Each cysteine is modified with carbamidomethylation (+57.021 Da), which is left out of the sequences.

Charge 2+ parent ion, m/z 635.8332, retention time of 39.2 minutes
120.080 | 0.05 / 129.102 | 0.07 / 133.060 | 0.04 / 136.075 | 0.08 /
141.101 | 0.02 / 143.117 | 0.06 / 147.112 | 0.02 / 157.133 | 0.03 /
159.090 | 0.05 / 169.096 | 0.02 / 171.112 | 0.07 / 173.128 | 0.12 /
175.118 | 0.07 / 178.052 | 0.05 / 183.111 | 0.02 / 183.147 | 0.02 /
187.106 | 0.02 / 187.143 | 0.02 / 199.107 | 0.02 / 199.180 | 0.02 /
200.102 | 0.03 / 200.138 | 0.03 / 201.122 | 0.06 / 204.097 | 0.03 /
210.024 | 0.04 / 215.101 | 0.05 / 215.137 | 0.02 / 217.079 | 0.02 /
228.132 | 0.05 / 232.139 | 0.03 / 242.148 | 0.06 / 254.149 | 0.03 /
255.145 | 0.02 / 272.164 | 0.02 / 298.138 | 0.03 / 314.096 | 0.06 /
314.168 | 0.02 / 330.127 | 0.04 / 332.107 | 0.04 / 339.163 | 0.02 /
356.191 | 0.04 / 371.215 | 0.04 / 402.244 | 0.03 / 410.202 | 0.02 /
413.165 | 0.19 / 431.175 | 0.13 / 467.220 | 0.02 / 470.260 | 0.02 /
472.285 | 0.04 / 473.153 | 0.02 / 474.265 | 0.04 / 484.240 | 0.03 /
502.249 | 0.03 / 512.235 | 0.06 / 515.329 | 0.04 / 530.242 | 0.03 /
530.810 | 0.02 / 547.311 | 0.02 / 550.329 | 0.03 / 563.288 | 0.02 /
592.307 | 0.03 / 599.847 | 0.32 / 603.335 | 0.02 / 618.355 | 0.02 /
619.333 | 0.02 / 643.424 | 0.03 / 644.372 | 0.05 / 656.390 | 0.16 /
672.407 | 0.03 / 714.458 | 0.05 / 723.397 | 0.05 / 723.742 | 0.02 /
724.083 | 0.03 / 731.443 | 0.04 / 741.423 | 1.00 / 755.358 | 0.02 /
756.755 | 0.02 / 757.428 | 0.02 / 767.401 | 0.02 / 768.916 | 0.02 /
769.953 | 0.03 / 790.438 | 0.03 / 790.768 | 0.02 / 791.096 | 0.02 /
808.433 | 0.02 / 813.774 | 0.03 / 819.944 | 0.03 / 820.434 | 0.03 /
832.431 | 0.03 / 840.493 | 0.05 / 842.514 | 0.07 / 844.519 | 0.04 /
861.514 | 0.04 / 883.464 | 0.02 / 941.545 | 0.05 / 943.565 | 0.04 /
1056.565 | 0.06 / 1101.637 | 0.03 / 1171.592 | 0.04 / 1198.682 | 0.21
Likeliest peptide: VDDTVPGILEGR, 0.99
Modifications: none
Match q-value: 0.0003
Neutral mass: 1269.652 Da
Residues whose order the peaks leave open: G7-I8, L9-E10
Fragment matches: 175.118 = y1+, 187.106 = a2+, 215.101 = b2+, 232.139 = y2+, 254.149 = int(VPG), 314.096 = int(DDT-H2O), 330.127 = b3+, 332.107 = int(DDT), 371.215 = y7++, 413.165 = b4-H2O+, 431.175 = b4+, 474.265 = y4+, 502.249 = a5+, 512.235 = b5-H2O+, 530.242 = b5+, 644.372 = y6+, 741.423 = y7+, 840.493 = y8+, 941.545 = y9+, 1056.565 = y10+, 1171.592 = y11+

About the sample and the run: Peptides were generated by digestion with trypsin. Fragmentation by HCD; spectra measured on LTQ Orbitrap Elite.